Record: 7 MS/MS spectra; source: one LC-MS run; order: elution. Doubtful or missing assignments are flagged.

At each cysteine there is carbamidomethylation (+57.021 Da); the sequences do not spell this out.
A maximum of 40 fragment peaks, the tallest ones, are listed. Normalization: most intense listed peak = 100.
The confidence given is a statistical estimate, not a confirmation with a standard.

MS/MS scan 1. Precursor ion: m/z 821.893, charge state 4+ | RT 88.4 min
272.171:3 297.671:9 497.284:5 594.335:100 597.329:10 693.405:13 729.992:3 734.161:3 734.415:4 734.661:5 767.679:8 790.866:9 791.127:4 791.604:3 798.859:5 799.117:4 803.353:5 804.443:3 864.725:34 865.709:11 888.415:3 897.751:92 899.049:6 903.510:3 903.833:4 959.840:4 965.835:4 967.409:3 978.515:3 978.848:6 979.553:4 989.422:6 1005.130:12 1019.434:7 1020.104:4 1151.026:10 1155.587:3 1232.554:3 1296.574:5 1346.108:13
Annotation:
272.171	y2 +PR
497.284	y4 +PQ
594.335	y5 +P
297.671	y5^2+
693.405	y6 +V
729.992	b20^3+
1151.026	b21^2+ +L
767.679	b21^3+
1232.554	b22^2+ +Y
1296.574	b23^2+ +Q
864.725	b23^3+
1346.108	b24^2+ +V
897.751	b24^3+
1005.130	b27^3+ +PPQ
804.443	y7-17
Interpretation: TGFERQHS(ph)LPSSEHLGTDGALYQVPPQPR, 25% / TGFERQHSLPSSEHLGT(ph)DGALYQVPPQPR, 15% / T(ph)GFERQHSLPSSEHLGTDGALYQVPPQPR, 15% / TGFERQHSLPS(ph)SEHLGTDGALYQVPPQPR, 10%
The site of the modification is ambiguous.
Observed mass: 3283.543 Da

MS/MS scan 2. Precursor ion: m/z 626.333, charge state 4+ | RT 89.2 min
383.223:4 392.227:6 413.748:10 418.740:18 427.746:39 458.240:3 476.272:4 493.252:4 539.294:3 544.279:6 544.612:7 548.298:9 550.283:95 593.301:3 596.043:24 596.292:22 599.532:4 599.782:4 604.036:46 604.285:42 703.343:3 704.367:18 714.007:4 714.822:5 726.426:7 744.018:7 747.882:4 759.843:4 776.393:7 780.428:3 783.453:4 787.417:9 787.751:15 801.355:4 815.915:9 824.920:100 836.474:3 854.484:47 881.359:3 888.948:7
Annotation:
704.367	y12^2+
747.882	y13^2+ +S
776.393	y14^2+ +G
824.920	y15^2+ +P
550.283	y15^3+
888.948	y17^2+ +GA
787.417	y23^3+
726.426	b8
783.453	b9 +G
392.227	b9^2+
854.484	b10 +A
427.746	b10^2+
476.272	b11^2+ +P
548.298	b13^2+ +GS
815.915	y15-18^2+
383.223	b9-18^2+
836.474	b10-18
418.740	b10-18^2+
539.294	b13-18^2+
787.751	y23^3+ M+1
Interpretation: AASLR(me)GGVGAPGSPSTPPTRFFTEK, 35%
Observed mass: 2501.303 Da

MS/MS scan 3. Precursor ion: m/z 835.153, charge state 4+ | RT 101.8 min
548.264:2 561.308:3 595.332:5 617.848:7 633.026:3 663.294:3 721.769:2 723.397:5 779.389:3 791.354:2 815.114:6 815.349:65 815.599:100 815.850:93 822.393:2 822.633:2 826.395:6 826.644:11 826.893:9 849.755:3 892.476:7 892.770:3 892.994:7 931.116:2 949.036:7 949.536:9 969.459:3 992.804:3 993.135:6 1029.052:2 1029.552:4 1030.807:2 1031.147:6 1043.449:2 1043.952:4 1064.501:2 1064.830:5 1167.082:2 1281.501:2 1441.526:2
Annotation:
548.264	y5
663.294	y6 +N(deam)
791.354	y7 +Q
1281.501	y11
1441.526	y12 +C
561.308	b10^2+
617.848	b11^2+ +L
723.397	b13^2+ +PN
595.332	b16^3+ +PQL
949.036	b17^2+ +L
633.026	b17^3+
1029.052	b18^2+ +C
849.755	b22^3+
992.804	b26^3+
1030.807	b27^3+ +N
1064.501	b28^3+ +T
1043.449	y18-18^2+
1043.952	y18-17^2+
949.536	b17^2+ M+1
993.135	b26^3+ M+1
1029.552	b18^2+ M+1
1031.147	b27^3+ M+1
1064.830	b28^3+ M+1
Interpretation: VVNSSRLEHVLPNPQLLCCDNTQN(deam)DANTK, 80% / VVNSSRLEHVLPNPQLLCCDNTQNDAN(deam)TK, 10%
The site of the modification is ambiguous.
Observed mass: 3336.583 Da

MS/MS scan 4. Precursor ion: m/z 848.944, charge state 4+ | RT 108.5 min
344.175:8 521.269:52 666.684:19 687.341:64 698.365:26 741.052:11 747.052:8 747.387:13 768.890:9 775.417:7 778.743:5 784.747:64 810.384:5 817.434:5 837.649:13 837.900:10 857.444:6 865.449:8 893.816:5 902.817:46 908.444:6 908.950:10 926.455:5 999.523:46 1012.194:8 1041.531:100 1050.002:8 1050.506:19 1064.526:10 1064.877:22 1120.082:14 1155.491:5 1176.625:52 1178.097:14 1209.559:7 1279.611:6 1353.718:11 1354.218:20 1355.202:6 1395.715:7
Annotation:
687.341	y7
344.175	y7^2+
857.444	y9 +GL
1041.531	y11 +PS
521.269	y11^2+
1395.715	y15
698.365	y15^2+
768.890	b15^2+
999.523	b20^2+
666.684	b20^3+
1120.082	b23^2+ +PSG
747.052	b23^3+
1176.625	b24^2+ +L
784.747	b24^3+
1353.718	b28^2+
902.817	b28^3+
1012.194	b32^3+
747.387	b23^3+ M+1
1354.218	b28^2+ M+1
Interpretation: RLN(deam)NLSPASHLASSSPPPGLPSGLPSGLPSGSPSR, 30% / RLNN(deam)LSPASHLASSSPPPGLPSGLPSGLPSGSPSR, 25%
The site of the modification is ambiguous.
Observed mass: 3391.747 Da

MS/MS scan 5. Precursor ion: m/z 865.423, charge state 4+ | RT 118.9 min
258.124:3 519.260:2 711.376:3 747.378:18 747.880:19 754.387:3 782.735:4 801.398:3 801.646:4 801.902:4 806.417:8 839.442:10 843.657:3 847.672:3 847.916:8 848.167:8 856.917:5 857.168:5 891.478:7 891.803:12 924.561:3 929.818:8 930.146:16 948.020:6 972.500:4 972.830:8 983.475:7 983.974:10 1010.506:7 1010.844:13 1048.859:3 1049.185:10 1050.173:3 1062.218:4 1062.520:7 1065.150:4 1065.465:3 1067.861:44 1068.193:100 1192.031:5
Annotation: no assignments
Interpretation: no reliable match
Observed mass: 3457.663 Da

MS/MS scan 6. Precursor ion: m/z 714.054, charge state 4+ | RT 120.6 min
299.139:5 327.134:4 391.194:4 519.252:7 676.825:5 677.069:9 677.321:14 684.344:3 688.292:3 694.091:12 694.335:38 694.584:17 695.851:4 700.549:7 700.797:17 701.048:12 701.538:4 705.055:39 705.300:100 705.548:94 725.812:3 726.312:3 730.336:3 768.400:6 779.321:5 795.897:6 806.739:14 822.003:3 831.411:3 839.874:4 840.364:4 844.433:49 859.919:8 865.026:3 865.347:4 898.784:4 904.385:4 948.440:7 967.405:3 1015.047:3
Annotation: no assignments
Interpretation: none found
Observed mass: 2852.187 Da

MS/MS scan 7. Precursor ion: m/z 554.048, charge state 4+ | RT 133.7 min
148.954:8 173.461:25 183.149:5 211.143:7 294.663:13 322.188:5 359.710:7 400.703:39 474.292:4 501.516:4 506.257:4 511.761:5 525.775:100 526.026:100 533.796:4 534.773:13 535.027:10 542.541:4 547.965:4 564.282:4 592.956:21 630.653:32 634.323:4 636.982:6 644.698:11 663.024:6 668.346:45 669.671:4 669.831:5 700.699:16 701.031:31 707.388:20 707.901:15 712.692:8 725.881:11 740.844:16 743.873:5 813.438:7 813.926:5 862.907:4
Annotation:
294.663	y5^2+
400.703	y7^2+ +PD
592.956	y16^3+
630.653	y17^3+ +L
668.346	y18^3+ +I
700.699	y19^3+ +P
525.775	y19^4+
211.143	b2 +IP
707.388	b13^2+
183.149	a2
526.026	y19^4+ M+1
701.031	y19^3+ M+1
Interpretation: IPILS(fo)TFLTARGDPDDAARR, 15% / IPILSTFLT(fo)ARGDPDDAARR, 10% / IPILST(fo)FLTARGDPDDAARR, 10%
The site of the modification is ambiguous.
Observed mass: 2212.163 Da

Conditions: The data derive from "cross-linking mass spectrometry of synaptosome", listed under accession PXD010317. Taxonomy: Mus musculus. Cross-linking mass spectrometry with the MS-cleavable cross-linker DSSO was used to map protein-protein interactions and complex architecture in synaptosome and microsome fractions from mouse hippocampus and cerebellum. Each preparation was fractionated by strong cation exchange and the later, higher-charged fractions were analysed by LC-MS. Recorded for this sample: run type: fraction series; strain: C57BL/6; material: hippocampus; extract: synaptosome fraction; treatment: DSSO cross-linking; fraction: SCX fraction 17. enzyme=trypsin. The spectra come from LTQ Orbitrap Elite, and fragmentation was by CID.